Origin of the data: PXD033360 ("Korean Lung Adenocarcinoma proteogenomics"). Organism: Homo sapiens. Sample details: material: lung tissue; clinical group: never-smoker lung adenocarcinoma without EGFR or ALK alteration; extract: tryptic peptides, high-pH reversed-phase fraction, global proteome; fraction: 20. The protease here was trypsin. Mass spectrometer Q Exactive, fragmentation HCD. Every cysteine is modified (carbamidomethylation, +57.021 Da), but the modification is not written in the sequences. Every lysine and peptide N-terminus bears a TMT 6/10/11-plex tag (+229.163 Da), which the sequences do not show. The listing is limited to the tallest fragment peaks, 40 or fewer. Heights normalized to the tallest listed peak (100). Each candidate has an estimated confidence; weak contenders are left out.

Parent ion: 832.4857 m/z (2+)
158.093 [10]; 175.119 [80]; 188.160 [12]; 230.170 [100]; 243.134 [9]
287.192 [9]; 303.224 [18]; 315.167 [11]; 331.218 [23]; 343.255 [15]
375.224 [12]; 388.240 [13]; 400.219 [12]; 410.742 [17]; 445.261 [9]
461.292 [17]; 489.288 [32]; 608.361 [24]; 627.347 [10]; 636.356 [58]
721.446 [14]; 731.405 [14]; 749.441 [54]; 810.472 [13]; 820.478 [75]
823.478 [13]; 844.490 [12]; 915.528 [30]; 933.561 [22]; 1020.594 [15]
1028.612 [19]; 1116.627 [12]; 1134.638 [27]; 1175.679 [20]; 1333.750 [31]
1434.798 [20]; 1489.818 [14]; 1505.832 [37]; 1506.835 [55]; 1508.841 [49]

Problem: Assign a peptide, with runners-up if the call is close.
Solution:
- TGTFIALSNILER	99%

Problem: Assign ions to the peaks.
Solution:
- 175.119: y1+ +R
- 731.405: y6+
- 844.490: y7+ +L
- 915.528: y8+ +A
- 1028.612: y9+ +I
- 1175.679: y10+ +F
- 1333.750: y12+ +GT
- 331.218: b1+ +T
- 388.240: b2+ +G
- 489.288: b3+ +T
- 636.356: b4+ +F
- 749.441: b5+ +I
- 820.478: b6+ +A
- 933.561: b7+ +L
- 1020.594: b8+ +S
- 1134.638: b9+ +N
- 158.093: y1-NH3+
- 400.219: y3-NH3+
- 627.347: y5-NH3+
- 1116.627: b9-H2O+
- 303.224: a1+
- 461.292: a3+
- 608.361: a4+
- 721.446: a5+
- 823.478: prec-H2O++
- 243.134: internal LE
- 315.167: internal LSN
- 230.170: intact tag

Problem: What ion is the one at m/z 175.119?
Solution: m/z 175.119, ion y1+, the last residue (R), charge 1+.